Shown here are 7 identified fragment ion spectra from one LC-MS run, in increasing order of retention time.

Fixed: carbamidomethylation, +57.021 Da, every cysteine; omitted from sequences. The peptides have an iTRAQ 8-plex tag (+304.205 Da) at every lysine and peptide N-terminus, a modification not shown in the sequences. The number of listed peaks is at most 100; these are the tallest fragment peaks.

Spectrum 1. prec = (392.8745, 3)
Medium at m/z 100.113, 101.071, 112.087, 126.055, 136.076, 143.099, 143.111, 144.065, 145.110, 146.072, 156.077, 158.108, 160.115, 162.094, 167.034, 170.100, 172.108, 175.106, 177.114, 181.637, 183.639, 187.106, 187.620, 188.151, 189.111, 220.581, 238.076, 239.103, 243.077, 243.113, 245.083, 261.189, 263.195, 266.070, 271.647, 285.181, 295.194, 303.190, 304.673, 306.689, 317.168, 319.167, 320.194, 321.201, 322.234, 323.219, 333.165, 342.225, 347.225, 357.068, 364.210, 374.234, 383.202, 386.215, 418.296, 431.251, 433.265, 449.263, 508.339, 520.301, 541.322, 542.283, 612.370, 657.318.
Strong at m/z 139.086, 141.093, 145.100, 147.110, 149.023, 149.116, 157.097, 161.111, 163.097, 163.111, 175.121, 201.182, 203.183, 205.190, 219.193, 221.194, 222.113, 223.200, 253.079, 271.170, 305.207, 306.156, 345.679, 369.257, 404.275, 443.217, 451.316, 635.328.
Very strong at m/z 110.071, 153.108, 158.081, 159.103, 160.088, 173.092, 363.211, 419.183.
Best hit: SGADVHMR
How sure: confident, 99%
Precursor error: -0.6 ppm; Intensity explained: 17%; Protein match: USP domain-containing protein (C7M84_010186, A0A3R7PH15); Neutral mass: 1175.602 Da
Labelled peaks: 110.071: imm. H, 222.113: y3++, 443.217: y3, 175.121: y1, 635.328: b4, 306.156: y2, 449.263: b2, 542.283: y4, 657.318: y5, 271.647: y4++, 520.301: b3, 112.087: imm. R-NH3, 431.251: b2-H2O

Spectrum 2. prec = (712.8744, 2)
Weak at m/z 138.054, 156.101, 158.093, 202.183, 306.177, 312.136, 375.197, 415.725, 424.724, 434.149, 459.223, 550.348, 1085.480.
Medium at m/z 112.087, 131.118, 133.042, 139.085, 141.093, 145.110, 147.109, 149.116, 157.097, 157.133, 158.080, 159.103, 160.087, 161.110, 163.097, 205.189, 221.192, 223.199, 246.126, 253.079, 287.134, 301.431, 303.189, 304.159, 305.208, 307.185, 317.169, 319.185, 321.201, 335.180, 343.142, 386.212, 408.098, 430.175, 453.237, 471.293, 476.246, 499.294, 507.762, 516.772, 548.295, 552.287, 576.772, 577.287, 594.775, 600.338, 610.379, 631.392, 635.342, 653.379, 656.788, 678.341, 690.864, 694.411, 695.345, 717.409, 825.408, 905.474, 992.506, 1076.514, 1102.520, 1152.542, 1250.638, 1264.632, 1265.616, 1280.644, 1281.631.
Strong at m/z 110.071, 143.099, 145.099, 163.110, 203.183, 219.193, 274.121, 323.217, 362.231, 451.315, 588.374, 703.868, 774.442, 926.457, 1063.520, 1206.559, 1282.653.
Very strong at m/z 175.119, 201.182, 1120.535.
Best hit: GHTFTTTAER
How sure: confident, 99%
Precursor error: -1.4 ppm; Intensity explained: 26%; Neutral mass: 1423.734 Da
Labelled peaks: 175.119: y1, 362.231: b1, 926.457: y8, 110.071: imm. H, 703.868: precursor-H2O++, 1063.520: y9, 825.408: y7, 499.294: b2, 471.293: a2, 678.341: y6, 577.287: y5, 112.087: imm. R-NH3, 1250.638: b9, 476.246: y4, 516.772: b7-H2O++, 600.338: b3, 287.134: y2-NH3, 304.159: y2, 552.287: b8-H2O++, 158.093: y1-NH3, 424.724: b5++, 415.725: b5-H2O++, 459.223: y4-NH3, 375.197: y3

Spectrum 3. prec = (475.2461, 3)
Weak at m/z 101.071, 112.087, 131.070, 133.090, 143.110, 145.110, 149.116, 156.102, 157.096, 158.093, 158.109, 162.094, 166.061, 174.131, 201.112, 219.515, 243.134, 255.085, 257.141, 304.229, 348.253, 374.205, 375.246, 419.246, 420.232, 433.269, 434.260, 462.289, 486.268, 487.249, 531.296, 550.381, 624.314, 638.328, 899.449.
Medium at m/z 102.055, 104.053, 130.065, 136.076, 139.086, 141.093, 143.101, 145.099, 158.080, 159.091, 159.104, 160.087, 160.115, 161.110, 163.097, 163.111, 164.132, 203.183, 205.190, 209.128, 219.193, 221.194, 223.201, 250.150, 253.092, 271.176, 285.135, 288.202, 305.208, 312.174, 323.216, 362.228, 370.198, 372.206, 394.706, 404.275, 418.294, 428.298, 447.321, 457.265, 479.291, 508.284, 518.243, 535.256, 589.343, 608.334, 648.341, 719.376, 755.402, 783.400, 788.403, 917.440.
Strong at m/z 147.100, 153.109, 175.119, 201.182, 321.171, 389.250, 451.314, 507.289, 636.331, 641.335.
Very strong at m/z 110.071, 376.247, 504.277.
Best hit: AMEFHDTLR
How sure: confident, 99%
Precursor error: -4.7 ppm; Intensity explained: 52%; Protein match: Dystonin (C7M84_001424, A0A423TTR8); Neutral mass: 1422.716 Da
Labelled peaks: 110.071: imm. H, 376.247: b1, 504.277: y4, 636.331: b3, 321.171: y5++, 175.119: y1, 389.250: y3, 641.335: y5, 507.289: b2, 104.053: imm. M, 102.055: imm. E, 788.403: y6, 783.400: b4, 608.334: a3, 285.135: internal-FH, 479.291: a2, 288.202: y2, 394.706: y6++, 253.092: internal-HD, 755.402: a4, 917.440: y7, 518.243: b6++, 271.176: y2-NH3, 158.093: y1-NH3, 348.253: a1, 112.087: imm. R-NH3, 487.249: y4-NH3, 257.141: internal-FH-CO, 624.314: y5-NH3, 486.268: y4-H2O

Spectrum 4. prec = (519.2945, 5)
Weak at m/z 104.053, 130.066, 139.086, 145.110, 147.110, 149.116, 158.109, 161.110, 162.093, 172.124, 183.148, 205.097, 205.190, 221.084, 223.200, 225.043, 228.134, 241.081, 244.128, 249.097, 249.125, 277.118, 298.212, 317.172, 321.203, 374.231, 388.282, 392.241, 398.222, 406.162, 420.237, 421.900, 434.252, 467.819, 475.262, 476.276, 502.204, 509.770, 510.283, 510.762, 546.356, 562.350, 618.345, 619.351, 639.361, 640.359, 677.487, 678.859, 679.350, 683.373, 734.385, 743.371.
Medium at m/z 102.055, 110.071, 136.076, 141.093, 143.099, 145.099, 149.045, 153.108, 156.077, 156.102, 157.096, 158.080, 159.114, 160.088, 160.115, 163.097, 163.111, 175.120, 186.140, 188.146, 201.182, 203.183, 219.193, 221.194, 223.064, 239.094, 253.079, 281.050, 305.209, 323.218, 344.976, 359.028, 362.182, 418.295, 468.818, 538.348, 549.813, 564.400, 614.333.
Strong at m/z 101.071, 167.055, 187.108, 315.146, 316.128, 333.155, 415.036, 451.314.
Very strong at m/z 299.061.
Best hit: IQEKEEEFENTRK
How sure: fairly confident, 90%
Precursor error: +1.5 ppm; Intensity explained: 11%; Neutral mass: 2591.436 Da
Labelled peaks: 451.314: y1, 101.071: imm. Q, 418.295: b1, 549.813: y6++, 614.333: y7++, 102.055: imm. E, 743.371: y9++, 546.356: b2, 476.276: y5++, 678.859: y8++, 734.385: y9-H2O++

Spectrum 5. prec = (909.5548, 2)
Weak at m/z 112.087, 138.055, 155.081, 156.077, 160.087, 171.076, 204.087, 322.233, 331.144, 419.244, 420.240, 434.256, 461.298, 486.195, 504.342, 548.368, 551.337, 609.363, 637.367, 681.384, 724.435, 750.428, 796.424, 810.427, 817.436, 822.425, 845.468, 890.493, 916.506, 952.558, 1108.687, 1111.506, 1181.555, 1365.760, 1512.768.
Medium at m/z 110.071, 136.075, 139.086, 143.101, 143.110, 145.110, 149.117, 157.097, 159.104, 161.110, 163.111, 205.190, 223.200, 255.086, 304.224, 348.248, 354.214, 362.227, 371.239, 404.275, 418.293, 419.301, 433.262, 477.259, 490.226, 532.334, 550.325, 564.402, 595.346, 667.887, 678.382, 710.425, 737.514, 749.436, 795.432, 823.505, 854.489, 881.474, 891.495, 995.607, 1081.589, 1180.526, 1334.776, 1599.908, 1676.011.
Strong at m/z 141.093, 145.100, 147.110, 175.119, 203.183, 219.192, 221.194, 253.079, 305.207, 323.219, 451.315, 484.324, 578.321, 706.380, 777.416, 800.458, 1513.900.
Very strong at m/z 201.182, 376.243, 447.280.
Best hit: KEELPEIPVR
How sure: fairly confident, 90%
Precursor error: +4.3 ppm; Intensity explained: 11%; Protein match: KASH domain-containing protein (C7M84_000350, A0A423TWS3); Neutral mass: 1817.095 Da
Labelled peaks: 175.119: y1, 484.324: y4, 371.239: y3, 710.425: y6, 1081.589: y9, 354.214: y3-NH3, 823.505: y7, 737.514: b1, 1334.776: b6, 667.887: b6++, 995.607: b3, 952.558: y8, 724.435: b7++, 1108.687: b4, 112.087: imm. R-NH3

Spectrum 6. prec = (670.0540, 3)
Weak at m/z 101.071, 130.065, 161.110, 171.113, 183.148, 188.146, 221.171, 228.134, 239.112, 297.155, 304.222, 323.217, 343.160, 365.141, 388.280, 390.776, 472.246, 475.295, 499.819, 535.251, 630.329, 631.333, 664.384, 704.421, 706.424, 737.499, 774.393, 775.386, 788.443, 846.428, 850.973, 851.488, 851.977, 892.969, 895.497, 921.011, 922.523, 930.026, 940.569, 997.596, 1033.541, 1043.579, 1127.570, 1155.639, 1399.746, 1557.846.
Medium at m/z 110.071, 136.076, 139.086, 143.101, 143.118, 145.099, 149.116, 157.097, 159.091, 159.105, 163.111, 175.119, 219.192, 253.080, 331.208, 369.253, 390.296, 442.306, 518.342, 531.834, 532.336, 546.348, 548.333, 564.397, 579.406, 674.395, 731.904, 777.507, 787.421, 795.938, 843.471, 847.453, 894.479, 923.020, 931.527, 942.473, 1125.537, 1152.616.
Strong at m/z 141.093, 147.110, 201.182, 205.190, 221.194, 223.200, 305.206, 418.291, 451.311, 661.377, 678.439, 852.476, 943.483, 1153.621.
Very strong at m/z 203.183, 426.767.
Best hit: IQDWYDKK
How sure: confident, 99%
Precursor error: -7.7 ppm; Intensity explained: 21%; Protein match: Keratin, type I cytoskeletal 9 (KRT9, P35527); Neutral mass: 2007.140 Da
Labelled peaks: 451.311: y1, 418.291: b1, 661.377: b3, 136.076: imm. Y, 442.306: y2++, 674.395: y5++, 1125.537: b6, 546.348: b2, 159.091: imm. W, 847.453: b4, 787.421: y7-NH3++, 390.296: a1, 795.938: y7++, 731.904: y6++, 499.819: y3++, 1557.846: b7, 664.384: precursor-NH3+++, 101.071: imm. Q

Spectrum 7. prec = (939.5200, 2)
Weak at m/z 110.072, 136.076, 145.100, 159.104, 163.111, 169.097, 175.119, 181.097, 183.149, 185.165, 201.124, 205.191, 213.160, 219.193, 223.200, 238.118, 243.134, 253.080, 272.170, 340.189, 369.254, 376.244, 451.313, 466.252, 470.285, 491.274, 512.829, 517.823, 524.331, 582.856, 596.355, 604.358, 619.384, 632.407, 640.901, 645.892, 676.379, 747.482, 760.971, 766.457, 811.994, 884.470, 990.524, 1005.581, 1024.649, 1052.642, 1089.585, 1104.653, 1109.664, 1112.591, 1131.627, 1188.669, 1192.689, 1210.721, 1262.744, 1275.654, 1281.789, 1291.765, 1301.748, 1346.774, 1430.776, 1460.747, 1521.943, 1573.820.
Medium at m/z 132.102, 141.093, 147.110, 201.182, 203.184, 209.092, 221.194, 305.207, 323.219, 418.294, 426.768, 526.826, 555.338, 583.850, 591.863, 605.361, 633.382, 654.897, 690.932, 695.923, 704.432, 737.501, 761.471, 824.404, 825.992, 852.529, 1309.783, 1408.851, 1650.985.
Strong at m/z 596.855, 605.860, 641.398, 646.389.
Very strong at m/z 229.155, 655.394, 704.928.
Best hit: LEEAHIDLEHVLR
How sure: fairly confident, 90%
Precursor error: -3.1 ppm; Intensity explained: 3%; Protein match: DnaJ-like protein subfamily C member 3 (C7M84_008963, A0A3R7SS71); Neutral mass: 1877.025 Da
Labelled peaks: 418.294: b1, 110.072: imm. H, 175.119: y1, 766.457: y6, 1460.747: y12, 1112.591: b7, 1131.627: y9, 884.470: b5, 676.379: b3, 524.331: y4

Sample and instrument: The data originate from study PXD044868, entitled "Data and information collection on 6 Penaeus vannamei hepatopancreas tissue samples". The sample originates from Penaeus vannamei. Shrimp (Penaeus vannamei) were injected with dsRNA against interferon regulatory factor (PvIRF) or control EGFP dsRNA, then infected with white spot syndrome virus 12 h later. Hepatopancreas was collected 12 h after infection, pooled into three subgroups per group, and profiled by iTRAQ quantitative proteomics. Sample details: material: hepatopancreas; treatment: white spot syndrome virus infection; time: 12 h post infection. The protease here was trypsin. Instrument = Q Exactive HF.